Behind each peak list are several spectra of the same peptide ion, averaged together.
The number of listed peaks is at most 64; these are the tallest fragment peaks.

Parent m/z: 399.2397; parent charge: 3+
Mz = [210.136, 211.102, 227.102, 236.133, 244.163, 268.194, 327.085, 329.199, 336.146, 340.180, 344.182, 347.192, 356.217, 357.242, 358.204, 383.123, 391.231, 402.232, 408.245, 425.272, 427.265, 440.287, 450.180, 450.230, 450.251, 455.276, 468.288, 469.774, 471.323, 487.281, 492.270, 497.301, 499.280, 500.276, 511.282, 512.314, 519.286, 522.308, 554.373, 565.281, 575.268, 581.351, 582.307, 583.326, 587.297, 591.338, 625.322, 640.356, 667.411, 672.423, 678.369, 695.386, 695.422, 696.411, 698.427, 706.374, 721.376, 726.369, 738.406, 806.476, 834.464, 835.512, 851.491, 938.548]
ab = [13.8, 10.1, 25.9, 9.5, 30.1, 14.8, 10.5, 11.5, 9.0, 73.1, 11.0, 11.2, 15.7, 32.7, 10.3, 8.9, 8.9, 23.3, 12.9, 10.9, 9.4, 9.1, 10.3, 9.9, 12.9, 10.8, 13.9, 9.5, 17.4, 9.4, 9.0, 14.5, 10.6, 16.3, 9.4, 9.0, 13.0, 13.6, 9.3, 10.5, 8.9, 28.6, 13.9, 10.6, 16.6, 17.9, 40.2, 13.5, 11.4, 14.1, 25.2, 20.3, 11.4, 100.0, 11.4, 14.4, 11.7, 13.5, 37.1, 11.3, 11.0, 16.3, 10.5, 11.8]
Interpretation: TGVNKPELLPK
Match confidence: 99%
Modifications: none | Formula: C54H94N14O16 | Theoretical neutral mass: 1194.6972 Da | Intensity explained: 32%
Labelled peaks:
696.41 y6
340.18 int(PEL)
357.24 y3
244.16 y2
581.35 y5-H2O
500.28 b5
356.22 int(ELL)
726.37 b7
938.55 y8
806.48 y7-H2O
469.77 y8^2+

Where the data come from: Sample from Zea mays. Fragmentation = CID.